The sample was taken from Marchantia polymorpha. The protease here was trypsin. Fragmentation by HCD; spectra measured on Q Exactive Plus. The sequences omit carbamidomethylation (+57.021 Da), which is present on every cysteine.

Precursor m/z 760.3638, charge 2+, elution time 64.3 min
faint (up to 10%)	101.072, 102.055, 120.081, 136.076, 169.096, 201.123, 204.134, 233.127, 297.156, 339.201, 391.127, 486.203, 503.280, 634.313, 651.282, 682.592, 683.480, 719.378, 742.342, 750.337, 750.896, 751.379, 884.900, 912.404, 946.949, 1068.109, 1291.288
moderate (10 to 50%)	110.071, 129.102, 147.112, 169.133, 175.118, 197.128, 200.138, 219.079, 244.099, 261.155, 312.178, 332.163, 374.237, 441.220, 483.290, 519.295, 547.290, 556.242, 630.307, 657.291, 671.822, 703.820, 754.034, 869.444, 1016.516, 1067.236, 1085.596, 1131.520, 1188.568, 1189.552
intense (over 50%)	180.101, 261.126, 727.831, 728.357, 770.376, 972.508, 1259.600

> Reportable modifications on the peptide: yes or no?
Yes. Present: oxidation on M2.

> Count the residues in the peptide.
Peptide length = 13 residues.

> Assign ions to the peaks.
102.055: immonium E
110.071: immonium H
120.081: immonium F
175.118: y1
197.128: b2-CH4SO
219.079: int. M[+15.9949]A
261.126: b2
312.178: y2
332.163: b3
391.127: int. M[+15.9949]AGD
441.220: y3
486.203: b5-H2O
556.242: y4
630.307: y11^2
651.282: b6
657.291: y5
671.822: y12-CH4SO^2
703.820: y12^2
770.376: y6
869.444: y7
1016.516: y8
1188.568: y10
1259.600: y11

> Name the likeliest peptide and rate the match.
IM[+15.9949]AGDFVLTDEHR (99%)
Looks chimeric with: KASM[+15.9949]IPLQMELGGK (2+, m/z 759.90): y1 147.112, b2 200.138, y2 204.134, y3 261.155, y4 374.237, y5 503.280, b5 547.290, y10 1085.596